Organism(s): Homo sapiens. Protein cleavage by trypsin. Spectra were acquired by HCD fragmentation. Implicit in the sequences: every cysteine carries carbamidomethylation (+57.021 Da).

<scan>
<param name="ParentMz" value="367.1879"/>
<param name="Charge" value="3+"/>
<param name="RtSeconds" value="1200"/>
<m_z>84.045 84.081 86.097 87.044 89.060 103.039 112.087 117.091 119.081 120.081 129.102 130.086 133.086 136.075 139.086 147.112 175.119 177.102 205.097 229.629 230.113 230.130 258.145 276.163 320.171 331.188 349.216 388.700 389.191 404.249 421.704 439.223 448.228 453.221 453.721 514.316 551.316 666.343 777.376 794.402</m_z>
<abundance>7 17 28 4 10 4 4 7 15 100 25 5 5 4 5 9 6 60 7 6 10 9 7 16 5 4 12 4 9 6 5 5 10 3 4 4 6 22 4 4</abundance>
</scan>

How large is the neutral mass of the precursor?
Result 1098.542 Da; calc: (m/z − 1.00728) × 3.

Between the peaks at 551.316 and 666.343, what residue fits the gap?
A difference of 115.027 is observed; it matches aspartate (D), residue mass 115.027.

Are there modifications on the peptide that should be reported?
None.

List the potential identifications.
GFTQDFKEK
Conf.: 0.99

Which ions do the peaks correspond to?
y1	147.112
y3	404.249
y4	551.316
y4++	276.163
y5	666.343
y6	794.402
y7++	448.228
b2	205.097
y1-H2O	129.102
y1-NH3	130.086
y2-H2O	258.145
y6-NH3	777.376
y6-H2O++	388.700
y6-NH3++	389.191
y7-H2O++	439.223
a2	177.102
internal TQ	230.113
immonium E-H2O	84.045
immonium K-NH3	84.081
immonium F	120.081

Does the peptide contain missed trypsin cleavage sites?
n = 1; after K7.